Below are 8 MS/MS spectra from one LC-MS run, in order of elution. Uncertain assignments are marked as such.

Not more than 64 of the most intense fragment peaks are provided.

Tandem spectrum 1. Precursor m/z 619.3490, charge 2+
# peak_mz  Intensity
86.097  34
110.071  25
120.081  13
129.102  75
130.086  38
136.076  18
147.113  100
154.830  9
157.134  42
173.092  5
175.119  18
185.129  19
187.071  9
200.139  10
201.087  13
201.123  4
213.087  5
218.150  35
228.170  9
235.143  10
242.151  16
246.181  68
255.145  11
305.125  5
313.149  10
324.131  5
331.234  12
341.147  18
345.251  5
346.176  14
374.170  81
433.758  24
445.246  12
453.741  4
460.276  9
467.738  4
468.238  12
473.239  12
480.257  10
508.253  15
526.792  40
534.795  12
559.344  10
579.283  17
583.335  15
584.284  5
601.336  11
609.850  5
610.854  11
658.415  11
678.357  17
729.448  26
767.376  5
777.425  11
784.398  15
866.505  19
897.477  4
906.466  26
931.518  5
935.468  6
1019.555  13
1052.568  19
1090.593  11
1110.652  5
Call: ALGEHAVVELAK picked at isotope +1
Match confidence: 90%
Protein's organism: Psylliodes chrysocephalus
Annotation:
- y1, 147.113
- y2, 218.150
- y3, 331.234
- y4, 460.276
- y5, 559.344
- y6, 658.415
- y7, 729.448
- y8, 866.505
- y8²⁺, 433.758
- y10, 1052.568
- y10²⁺, 526.792
- y11²⁺, 583.335
- b2, 185.129
- b3, 242.151
- b5, 508.253
- b6, 579.283
- b7, 678.357
- b8, 777.425
- b9, 906.466
- b9²⁺, 453.741
- b10, 1019.555
- b11, 1090.593
- y1-H2O, 129.102
- y1-NH3, 130.086
- y2-H2O, 200.139
- y2-NH3, 201.123
- a2, 157.134
- a5, 480.257
- prec-H2O²⁺, 609.850
- internal GE, 187.071
- internal GEH, 324.131
- imm. L/I, 86.097
- imm. H, 110.071

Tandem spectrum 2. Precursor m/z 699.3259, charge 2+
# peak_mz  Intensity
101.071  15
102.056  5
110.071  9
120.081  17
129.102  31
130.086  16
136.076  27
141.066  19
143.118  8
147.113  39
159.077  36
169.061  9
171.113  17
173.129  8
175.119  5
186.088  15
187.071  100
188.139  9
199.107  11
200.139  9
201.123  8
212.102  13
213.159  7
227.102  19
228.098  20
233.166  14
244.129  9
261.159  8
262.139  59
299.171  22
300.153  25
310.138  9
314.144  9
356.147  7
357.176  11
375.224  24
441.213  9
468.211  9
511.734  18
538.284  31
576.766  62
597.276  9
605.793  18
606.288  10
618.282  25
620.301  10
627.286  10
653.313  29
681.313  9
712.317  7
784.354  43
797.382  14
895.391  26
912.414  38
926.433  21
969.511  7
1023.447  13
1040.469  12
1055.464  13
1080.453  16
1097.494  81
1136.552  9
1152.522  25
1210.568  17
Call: GELGQQMDYIDK picked at isotope +1
Match confidence: 99%
Protein's organism: Psylliodes chrysocephalus
Annotation:
- y1, 147.113
- y2, 262.139
- y3, 375.224
- y4, 538.284
- y5, 653.313
- y6, 784.354
- y7, 912.414
- y8, 1040.469
- y9, 1097.494
- y10, 1210.568
- y10²⁺, 605.793
- b2, 187.071
- b3, 300.153
- b4, 357.176
- y1-H2O, 129.102
- y1-NH3, 130.086
- y2-H2O, 244.129
- y7-NH3, 895.391
- y8-NH3, 1023.447
- y8-H2O²⁺, 511.734
- y9-NH3, 1080.453
- y10-NH3²⁺, 597.276
- b2-H2O, 169.061
- b5-NH3, 468.211
- a2, 159.077
- internal LG-CO, 143.118
- internal LG, 171.113
- internal GQ, 186.088
- internal LGQ, 299.171
- internal GQQ, 314.144
- imm. Q, 101.071
- imm. E, 102.056
- imm. Y, 136.076

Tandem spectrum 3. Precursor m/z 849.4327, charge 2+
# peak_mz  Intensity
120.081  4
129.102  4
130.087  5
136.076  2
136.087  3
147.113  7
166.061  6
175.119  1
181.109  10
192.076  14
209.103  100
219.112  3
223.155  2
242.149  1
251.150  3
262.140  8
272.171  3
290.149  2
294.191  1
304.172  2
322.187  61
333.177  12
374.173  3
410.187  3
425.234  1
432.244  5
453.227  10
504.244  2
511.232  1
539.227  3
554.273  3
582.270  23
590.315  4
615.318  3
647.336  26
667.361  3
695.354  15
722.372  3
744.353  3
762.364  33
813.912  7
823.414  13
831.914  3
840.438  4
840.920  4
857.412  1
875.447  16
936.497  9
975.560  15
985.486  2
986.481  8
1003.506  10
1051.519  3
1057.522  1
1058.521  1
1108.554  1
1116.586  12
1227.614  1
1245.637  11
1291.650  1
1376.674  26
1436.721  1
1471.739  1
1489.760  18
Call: AHIMEIQLN[Deamidated]GGTVADK
Match confidence: 99%
Protein's organism: Psylliodes chrysocephalus
Annotation:
- y1, 147.113
- y2, 262.140
- y3, 333.177
- y4, 432.244
- y6, 590.315
- y7, 647.336
- y8, 762.364
- y9, 875.447
- y10, 1003.506
- y11, 1116.586
- y12, 1245.637
- y13, 1376.674
- y14, 1489.760
- y15²⁺, 813.912
- b2, 209.103
- b3, 322.187
- b4, 453.227
- b5, 582.270
- b6, 695.354
- b7, 823.414
- b8, 936.497
- b9, 1051.519
- b10, 1108.554
- b14, 1436.721
- y1-H2O, 129.102
- y1-NH3, 130.087
- y8-H2O, 744.353
- y10-H2O, 985.486
- y10-NH3, 986.481
- y12-H2O, 1227.614
- y14-H2O, 1471.739
- a2, 181.109
- a3, 294.191
- a4, 425.234
- a5, 554.273
- a6, 667.361
- prec-NH3²⁺, 840.920
- internal HI-CO, 223.155
- internal IQ, 242.149
- internal HI, 251.150
- internal IME, 374.173
- internal HIME, 511.232

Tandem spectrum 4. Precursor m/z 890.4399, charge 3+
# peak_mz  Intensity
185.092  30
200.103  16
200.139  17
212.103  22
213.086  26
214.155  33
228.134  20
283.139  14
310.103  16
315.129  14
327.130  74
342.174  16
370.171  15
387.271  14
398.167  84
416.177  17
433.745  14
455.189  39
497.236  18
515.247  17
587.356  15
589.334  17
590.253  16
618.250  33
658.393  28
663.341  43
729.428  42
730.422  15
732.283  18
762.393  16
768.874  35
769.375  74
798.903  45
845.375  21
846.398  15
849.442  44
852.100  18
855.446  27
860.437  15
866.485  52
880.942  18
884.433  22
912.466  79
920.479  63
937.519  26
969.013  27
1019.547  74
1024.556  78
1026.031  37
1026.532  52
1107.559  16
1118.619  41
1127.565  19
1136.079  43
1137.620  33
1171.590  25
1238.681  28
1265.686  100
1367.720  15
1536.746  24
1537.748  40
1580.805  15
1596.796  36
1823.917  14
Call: DPNAGYNININDETISAHAAAEVLR picked at isotope +1
Match confidence: 99%
Protein's organism: Psylliodes chrysocephalus
Annotation:
- y3, 387.271
- y5, 587.356
- y6, 658.393
- y7, 729.428
- y8, 866.485
- y8²⁺, 433.745
- y9, 937.519
- y10, 1024.556
- y11, 1137.620
- y12, 1238.681
- y13, 1367.720
- y15, 1596.796
- y15²⁺, 798.903
- y16²⁺, 855.446
- y17, 1823.917
- y17²⁺, 912.466
- y18²⁺, 969.013
- y19²⁺, 1026.031
- y20²⁺, 1107.559
- y21²⁺, 1136.079
- y22²⁺, 1171.590
- b2, 213.086
- b3, 327.130
- b4, 398.167
- b5, 455.189
- b6, 618.250
- b8, 845.375
- y21-NH3²⁺, 1127.565
- b3-NH3, 310.103
- a2, 185.092
- a4, 370.171
- a6, 590.253
- prec-NH3³⁺, 884.433
- internal NI-CO, 200.139
- internal PN, 212.103
- internal NI, 228.134
- internal PNA, 283.139
- y19²⁺+i, 1026.532

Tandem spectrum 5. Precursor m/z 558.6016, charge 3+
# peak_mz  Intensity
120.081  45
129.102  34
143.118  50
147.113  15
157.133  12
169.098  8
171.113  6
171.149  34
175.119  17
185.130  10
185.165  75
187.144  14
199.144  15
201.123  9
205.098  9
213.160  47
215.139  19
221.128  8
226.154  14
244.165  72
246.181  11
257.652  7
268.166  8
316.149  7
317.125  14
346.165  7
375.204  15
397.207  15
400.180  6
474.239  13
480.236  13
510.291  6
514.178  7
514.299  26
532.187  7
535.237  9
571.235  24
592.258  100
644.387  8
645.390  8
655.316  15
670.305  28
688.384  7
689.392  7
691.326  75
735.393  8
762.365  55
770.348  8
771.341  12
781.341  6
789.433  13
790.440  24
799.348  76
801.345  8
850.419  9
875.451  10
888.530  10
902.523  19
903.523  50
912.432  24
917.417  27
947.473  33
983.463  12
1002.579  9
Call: C[Pyro-carbamidomethyl]MKPAVELAVGC[Carbamidomethyl]MPK
Match confidence: 70%
Annotation:
- y1, 147.113
- y2, 244.165
- y3, 375.204
- y4, 535.237
- y5, 592.258
- y6, 691.326
- y6²⁺, 346.165
- y7, 762.365
- y8, 875.451
- b5, 571.235
- b6, 670.305
- b7, 799.348
- b7²⁺, 400.180
- b8, 912.432
- b9, 983.463
- y1-H2O, 129.102
- y2-H2O, 226.154
- b7-H2O, 781.341
- internal PAV, 268.166
- internal PAVE, 397.207
- internal PAVEL, 510.291

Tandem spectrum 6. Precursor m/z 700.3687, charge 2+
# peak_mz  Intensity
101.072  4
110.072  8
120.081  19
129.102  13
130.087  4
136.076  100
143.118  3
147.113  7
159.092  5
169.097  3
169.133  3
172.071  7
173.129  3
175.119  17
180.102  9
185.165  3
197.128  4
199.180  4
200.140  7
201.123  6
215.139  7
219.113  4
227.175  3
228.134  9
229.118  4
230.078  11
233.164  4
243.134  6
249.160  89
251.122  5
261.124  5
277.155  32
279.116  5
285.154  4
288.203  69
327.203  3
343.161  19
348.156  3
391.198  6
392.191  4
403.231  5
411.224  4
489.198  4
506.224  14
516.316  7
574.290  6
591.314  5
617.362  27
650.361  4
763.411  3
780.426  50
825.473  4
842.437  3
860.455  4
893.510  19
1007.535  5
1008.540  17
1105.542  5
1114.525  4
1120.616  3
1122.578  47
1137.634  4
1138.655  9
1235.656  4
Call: YLNDLYTLDIR picked at isotope +1
Match confidence: 99%
Protein's organism: Psylliodes chrysocephalus
Annotation:
- y1, 175.119
- y2, 288.203
- y3, 403.231
- y4, 516.316
- y5, 617.362
- y6, 780.426
- y7, 893.510
- y8, 1008.540
- y9, 1122.578
- y10, 1235.656
- b2, 277.155
- b3, 391.198
- b4, 506.224
- b4-NH3, 489.198
- a2, 249.160
- internal TL-H2O, 197.128
- internal LN-CO, 200.140
- internal DL-CO, 201.123
- internal TL, 215.139
- internal LN, 228.134
- internal DL, 229.118
- internal ND, 230.078
- internal LND, 343.161
- imm. Y, 136.076

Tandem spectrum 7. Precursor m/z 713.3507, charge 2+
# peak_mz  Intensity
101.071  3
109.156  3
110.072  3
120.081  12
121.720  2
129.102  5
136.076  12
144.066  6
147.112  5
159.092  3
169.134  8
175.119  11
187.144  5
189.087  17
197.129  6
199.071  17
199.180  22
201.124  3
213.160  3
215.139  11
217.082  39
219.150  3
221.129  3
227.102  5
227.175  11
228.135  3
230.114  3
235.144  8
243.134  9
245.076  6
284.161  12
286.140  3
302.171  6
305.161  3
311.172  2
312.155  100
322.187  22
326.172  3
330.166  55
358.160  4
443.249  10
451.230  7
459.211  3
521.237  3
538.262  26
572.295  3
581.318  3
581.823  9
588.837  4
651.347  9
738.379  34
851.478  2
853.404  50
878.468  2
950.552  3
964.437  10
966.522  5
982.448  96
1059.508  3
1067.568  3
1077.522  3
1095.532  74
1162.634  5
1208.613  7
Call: DTIIEDSISEFR picked at isotope +1
Match confidence: 99%
Protein's organism: Psylliodes chrysocephalus
Annotation:
- y1, 175.119
- y2, 322.187
- y3, 451.230
- y4, 538.262
- y5, 651.347
- y6, 738.379
- y7, 853.404
- y8, 982.448
- y9, 1095.532
- y10, 1208.613
- b2, 217.082
- b3, 330.166
- b4, 443.249
- b5, 572.295
- y2-NH3, 305.161
- y4-NH3, 521.237
- y8-H2O, 964.437
- y9-H2O, 1077.522
- b2-H2O, 199.071
- b3-H2O, 312.155
- a2, 189.087
- a3, 302.171
- internal TI-CO, 187.144
- internal TI-H2O, 197.129
- internal II-CO, 199.180
- internal SI, 201.124
- internal TI, 215.139
- internal II, 227.175
- internal IE, 243.134
- internal ED, 245.076
- internal IED, 358.160
- imm. F, 120.081

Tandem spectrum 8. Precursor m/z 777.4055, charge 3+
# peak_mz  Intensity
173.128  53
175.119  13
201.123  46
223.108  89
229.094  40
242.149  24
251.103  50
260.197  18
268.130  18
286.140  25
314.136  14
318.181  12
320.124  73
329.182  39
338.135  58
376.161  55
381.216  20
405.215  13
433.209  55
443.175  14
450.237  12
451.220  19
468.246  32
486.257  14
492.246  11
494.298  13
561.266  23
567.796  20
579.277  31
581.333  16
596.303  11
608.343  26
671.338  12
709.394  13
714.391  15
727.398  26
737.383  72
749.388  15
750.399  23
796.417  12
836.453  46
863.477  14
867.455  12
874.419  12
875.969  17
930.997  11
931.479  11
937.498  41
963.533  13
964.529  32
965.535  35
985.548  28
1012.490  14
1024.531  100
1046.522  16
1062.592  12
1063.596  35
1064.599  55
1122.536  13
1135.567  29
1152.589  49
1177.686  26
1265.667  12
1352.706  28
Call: SYSIQPTSISIQSTVENSFIK picked at isotope +1
Match confidence: 99%
Protein's organism: Psylliodes chrysocephalus
Annotation:
- y2, 260.197
- y4, 494.298
- y5, 608.343
- y6, 737.383
- y7, 836.453
- y8, 937.498
- y9, 1024.531
- y10, 1152.589
- y11, 1265.667
- y12, 1352.706
- y16²⁺, 875.969
- b2, 251.103
- b3, 338.135
- b4, 451.220
- b5, 579.277
- y10-NH3, 1135.567
- y10-H2O²⁺, 567.796
- y16-NH3²⁺, 867.455
- y17-H2O²⁺, 930.997
- y17-NH3²⁺, 931.479
- b3-H2O, 320.124
- b4-H2O, 433.209
- b5-H2O, 561.266
- b10-H2O, 1046.522
- a2, 223.108
- internal SI-CO, 173.128
- internal SI, 201.123
- internal IQ, 242.149
- internal PTS-H2O, 268.130
- internal PTS, 286.140
- internal SIQ, 329.182
- internal PTSIS, 486.257
- internal YSIQ, 492.246

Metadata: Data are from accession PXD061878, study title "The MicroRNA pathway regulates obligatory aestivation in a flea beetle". Species of origin: Psylliodes chrysocephalus. The sample: material: whole body, adult females (pool of 4). The sample was digested using trypsin. Tandem mass spectra were obtained on Q Exactive by means of HCD fragmentation.